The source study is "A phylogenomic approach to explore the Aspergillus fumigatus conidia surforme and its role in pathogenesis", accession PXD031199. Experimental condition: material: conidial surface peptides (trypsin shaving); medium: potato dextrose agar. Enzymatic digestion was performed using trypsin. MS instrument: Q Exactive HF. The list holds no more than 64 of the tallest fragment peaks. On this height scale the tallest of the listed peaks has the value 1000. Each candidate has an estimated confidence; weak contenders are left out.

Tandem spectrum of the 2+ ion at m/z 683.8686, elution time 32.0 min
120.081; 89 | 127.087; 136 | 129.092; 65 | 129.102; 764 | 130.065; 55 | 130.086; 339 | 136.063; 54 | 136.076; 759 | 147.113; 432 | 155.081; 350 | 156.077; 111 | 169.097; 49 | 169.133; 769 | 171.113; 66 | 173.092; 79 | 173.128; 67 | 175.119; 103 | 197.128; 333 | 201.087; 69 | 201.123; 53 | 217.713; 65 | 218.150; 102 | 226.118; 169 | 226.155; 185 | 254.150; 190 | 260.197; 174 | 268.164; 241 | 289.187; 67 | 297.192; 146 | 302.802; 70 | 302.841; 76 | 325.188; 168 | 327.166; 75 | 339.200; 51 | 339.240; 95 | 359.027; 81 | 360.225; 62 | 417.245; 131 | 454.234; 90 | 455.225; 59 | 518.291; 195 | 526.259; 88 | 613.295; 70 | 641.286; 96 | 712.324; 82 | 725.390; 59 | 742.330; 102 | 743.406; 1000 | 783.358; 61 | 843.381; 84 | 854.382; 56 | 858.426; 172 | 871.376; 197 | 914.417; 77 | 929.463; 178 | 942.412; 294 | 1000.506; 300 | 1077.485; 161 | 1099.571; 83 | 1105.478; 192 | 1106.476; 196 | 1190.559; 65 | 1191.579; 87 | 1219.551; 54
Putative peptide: IGPVAADPQTGAAAK, probability 99%
PTMs: none
Chemical formula: C59H99N17O20
Bond coverage: 12 of 14
Measured neutral mass: 1365.723 Da
Marked peaks:
| m/z | ion |
|---|---|
| 129.102 | y(1)-H2O+ |
| 130.086 | y(1)-NH3+ |
| 147.113 | y(1)+ |
| 171.113 | b(2)+ |
| 201.123 | y(2)-NH3+ |
| 218.150 | y(2)+ |
| 254.150 | GPV internal |
| 268.164 | b(3)+ |
| 289.187 | y(3)+ |
| 325.188 | GPVA internal |
| 327.166 | PQT internal |
| 339.200 | PVAA internal |
| 360.225 | y(4)+ |
| 417.245 | y(5)+ |
| 455.225 | PQTGA internal |
| 518.291 | y(6)+ |
| 526.259 | PQTGAA internal |
| 725.390 | y(8)-H2O+ |
| 743.406 | y(8)+ |
| 858.426 | y(9)+ |
| 929.463 | y(10)+ |
| 1000.506 | y(11)+ |
| 1099.571 | y(12)+ |
Another precursor seems to contribute: RTPEEEEAYIK, charge 2, m/z 682.84; its peaks: y(2)+ 260.197, b(5)+ 613.295, b(7)+ 871.376, b(8)+ 942.412, b(9)+ 1105.478